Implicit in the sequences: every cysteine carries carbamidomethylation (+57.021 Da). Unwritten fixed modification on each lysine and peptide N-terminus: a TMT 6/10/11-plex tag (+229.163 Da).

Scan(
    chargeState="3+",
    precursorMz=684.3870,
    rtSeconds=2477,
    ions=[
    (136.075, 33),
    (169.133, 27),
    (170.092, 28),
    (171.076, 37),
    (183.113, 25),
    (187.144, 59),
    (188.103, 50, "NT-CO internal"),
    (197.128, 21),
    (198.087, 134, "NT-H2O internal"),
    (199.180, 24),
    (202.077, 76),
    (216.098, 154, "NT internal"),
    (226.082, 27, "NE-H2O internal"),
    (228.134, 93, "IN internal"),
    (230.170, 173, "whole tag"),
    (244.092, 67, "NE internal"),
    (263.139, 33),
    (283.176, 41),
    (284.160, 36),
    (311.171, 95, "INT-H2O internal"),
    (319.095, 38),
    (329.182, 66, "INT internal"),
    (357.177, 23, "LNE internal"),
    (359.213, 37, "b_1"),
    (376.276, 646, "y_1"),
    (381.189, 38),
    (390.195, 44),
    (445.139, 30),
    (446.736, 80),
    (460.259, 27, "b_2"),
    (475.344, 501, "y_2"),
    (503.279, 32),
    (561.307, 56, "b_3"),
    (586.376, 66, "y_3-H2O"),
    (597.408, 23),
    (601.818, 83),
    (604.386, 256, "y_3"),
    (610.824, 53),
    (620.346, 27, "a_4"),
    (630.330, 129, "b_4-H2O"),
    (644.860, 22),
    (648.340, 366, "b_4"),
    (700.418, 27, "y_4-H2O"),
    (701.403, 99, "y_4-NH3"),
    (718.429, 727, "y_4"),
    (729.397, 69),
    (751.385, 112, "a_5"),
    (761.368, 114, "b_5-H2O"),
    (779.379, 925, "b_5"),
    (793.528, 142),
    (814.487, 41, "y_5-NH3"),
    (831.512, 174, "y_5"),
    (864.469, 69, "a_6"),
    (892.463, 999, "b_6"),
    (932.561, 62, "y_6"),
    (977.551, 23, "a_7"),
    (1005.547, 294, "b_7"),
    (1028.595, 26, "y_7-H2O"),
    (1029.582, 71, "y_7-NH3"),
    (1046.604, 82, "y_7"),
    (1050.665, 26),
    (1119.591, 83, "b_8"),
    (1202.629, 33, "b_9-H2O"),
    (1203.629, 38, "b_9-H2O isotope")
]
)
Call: ETTSMLINTLNEVK
Est. probability: 99%
Modifications: only the fixed ones
Theoretical neutral mass: 2050.1386 Da
Precursor mass error: +0.3 ppm
Precursor neutral mass: 2050.139 Da

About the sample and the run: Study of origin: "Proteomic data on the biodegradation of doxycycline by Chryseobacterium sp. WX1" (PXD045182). The sample material stems from Chryseobacterium sp. P567. Cells lysed in 8 M urea/1% SDS with sonication, BCA quantified, reduced, alkylated, digested; peptides TMT-labelled, pooled, fractionated by high-pH C18 UPLC; fractions analysed on Orbitrap Exploris 480. Sample details: strain: WX1; material: cells; time: 24 h; medium: doxycycline degradation medium. The enzyme used for digestion was trypsin. Fragmentation was carried out by HCD, with Orbitrap Exploris 480 as the instrument.